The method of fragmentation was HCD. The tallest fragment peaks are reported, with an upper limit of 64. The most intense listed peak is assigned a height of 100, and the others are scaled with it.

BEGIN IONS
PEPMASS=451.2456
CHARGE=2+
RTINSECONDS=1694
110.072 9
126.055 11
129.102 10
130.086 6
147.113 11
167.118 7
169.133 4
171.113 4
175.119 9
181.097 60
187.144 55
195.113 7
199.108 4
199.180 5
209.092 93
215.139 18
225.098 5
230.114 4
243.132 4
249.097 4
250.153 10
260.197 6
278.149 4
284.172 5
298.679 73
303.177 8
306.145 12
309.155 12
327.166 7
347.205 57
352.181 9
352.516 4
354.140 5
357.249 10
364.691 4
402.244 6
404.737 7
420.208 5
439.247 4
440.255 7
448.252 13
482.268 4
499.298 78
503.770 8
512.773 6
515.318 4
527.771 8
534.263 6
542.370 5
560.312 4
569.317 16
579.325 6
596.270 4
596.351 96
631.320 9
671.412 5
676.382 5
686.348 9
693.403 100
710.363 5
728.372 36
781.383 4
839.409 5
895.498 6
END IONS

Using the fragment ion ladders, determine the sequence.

Given a precursor m/z of 451.2456 and a charge of 2+, the neutral mass equals 900.477 Da.

Reading the y ions from the C-terminus, with water plus a proton (19.018) as the start:
y1 175.119: +156.101 = R
y2 303.177: +128.058 = Q
y3 402.244: +99.067 = V
y4 499.298: +97.054 = P
y5 596.351: +97.053 = P
y6 693.403: +97.052 = P
Last y -> MH+ (whole peptide): 208.08 = a gap that may be A + H (this step gives no order)

b series read N-terminus first; origin at a proton (1.007):
b2 209.092: +208.085 = a gap that may be A + H (this step gives no order)
b3 306.145: +97.053 = P

Sequence with mass gaps: {208.085}PPPVQR.

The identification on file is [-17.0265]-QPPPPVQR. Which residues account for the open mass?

Gap 208.085 -> [-17.0265]-QP (208.085)
Its calculated mass is 900.482 Da, and the precursor gives 900.477.

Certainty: confident, 99%
Fragment assignments: 175.119 y1 | 303.177 y2 | 402.244 y3 | 499.298 y4 | 250.153 y4²⁺ | 596.351 y5 | 298.679 y5²⁺ | 693.403 y6 | 347.205 y6²⁺ | 209.092 b2 | 306.145 b3 | 482.268 y4-NH3 | 579.325 y5-NH3 | 676.382 y6-NH3 | 181.097 a2 | 278.149 a3 | 167.118 PP-CO internal | 195.113 PP internal
Further peaks fit a co-eluting peptide: TLIESHEGKPLK, 3+, precursor 451.26. Ions: 147.113 y1 | 215.139 b2 | 260.197 y2 | 357.249 y3 | 542.370 y5 | 671.412 y6 | 895.498 y8